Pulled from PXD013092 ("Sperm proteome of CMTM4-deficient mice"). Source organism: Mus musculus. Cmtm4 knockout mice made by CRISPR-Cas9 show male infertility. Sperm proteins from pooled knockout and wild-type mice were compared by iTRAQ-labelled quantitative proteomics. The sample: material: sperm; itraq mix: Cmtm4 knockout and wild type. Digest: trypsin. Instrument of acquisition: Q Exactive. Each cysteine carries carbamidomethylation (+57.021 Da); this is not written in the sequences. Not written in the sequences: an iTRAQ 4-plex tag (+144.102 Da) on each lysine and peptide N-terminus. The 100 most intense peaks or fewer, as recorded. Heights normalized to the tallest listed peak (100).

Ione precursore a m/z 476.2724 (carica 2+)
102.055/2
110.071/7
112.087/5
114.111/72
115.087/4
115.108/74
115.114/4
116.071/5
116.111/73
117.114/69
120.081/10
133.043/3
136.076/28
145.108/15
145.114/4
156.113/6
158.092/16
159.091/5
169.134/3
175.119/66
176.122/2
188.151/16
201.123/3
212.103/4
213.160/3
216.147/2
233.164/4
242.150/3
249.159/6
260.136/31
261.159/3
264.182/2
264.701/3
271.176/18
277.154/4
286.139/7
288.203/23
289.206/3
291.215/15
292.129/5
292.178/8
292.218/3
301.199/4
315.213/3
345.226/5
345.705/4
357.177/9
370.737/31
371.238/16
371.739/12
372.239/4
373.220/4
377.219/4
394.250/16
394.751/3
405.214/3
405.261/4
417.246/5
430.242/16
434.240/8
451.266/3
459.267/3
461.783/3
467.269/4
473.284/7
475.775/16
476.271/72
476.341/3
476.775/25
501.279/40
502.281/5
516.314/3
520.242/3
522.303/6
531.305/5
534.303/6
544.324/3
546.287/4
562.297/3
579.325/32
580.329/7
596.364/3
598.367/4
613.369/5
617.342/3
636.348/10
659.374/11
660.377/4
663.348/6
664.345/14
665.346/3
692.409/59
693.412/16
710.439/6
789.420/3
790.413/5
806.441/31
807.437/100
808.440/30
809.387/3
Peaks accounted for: {"175.119": "y1", "288.203": "y2", "451.266": "y3", "522.303": "y4", "579.325": "y5", "692.409": "y6", "260.136": "b1", "373.220": "b2", "430.242": "b3", "501.279": "b4", "664.345": "b5", "158.092": "y1-NH3", "271.176": "y2-NH3", "434.240": "y3-NH3", "562.297": "y5-NH3", "345.226": "a2", "473.284": "a4", "636.348": "a5", "467.269": "parent-H2O(2+)", "476.271": "parent(2+)", "242.150": "internal LGA", "249.159": "internal YL-CO", "277.154": "internal YL", "292.129": "internal GAY", "405.214": "internal LGAY", "112.087": "R-NH3 immonium", "136.076": "Y immonium", "145.108": "cleaved tag", "114.111": "tag reporter", "115.108": "tag reporter", "115.114": "tag reporter", "116.111": "tag reporter", "117.114": "tag reporter", "176.122": "y1+i", "289.206": "y2+i", "476.775": "parent(2+)+i", "502.281": "b4+i", "580.329": "y5+i", "665.346": "b5+i", "693.412": "y6+i"}
Likeliest peptide: DLGAYLR
Confidence: firm
Chemical formula: C40[13C]3H70N11[15N]O12
Theoretical neutral mass: 950.5307 Da
Precursor error: -0.5 ppm
Cleavages seen: 6 of 6
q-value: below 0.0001
Species: Mus musculus
Order taken from the database: none